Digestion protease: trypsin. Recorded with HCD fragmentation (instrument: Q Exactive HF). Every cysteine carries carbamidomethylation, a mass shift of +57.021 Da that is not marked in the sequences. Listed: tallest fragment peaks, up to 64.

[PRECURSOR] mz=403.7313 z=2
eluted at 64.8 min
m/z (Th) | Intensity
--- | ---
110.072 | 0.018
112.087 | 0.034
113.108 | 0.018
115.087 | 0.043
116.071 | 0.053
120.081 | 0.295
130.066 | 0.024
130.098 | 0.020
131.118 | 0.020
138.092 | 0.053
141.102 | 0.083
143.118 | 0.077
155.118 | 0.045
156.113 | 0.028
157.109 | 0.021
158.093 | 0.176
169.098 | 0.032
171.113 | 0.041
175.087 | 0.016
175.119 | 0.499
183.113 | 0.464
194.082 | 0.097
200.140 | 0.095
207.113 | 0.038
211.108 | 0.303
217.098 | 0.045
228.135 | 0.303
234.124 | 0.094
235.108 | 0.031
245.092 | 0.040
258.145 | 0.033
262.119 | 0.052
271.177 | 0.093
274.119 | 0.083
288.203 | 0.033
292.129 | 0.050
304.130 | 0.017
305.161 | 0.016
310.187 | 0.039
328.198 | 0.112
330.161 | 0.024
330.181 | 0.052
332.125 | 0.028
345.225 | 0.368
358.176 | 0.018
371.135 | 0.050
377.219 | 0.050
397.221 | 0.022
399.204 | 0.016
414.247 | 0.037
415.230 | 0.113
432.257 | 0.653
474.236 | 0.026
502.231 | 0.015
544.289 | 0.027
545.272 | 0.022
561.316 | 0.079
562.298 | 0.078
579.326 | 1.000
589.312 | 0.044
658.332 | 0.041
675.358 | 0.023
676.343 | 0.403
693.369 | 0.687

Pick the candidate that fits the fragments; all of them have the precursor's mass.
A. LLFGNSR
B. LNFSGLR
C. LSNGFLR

Candidate B, LNFSGLR. How many b and y ions match? 2 for A, 7 for B and 3 for C.

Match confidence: secure, 99%
Fragment ions:
y1	175.12
y2	288.20
y3	345.23
y4	432.26
y5	579.33
y6	693.37
b2	228.14
y1-H2O	157.11
y1-NH3	158.09
y2-NH3	271.18
y3-NH3	328.20
y4-H2O	414.25
y4-NH3	415.23
y5-H2O	561.32
y5-NH3	562.30
y6-H2O	675.36
y6-NH3	676.34
b2-NH3	211.11
b3-NH3	358.18
b5-NH3	502.23
a2	200.14
internal GL-CO	143.12
internal GL	171.11
internal FS-CO	207.11
internal FS-H2O	217.10
internal NF-CO	234.12
internal FS	235.11
internal SGL	258.15
internal NF	262.12
internal FSG-H2O	274.12
internal FSG	292.13
imm(R-NH3)	112.09
imm(F)	120.08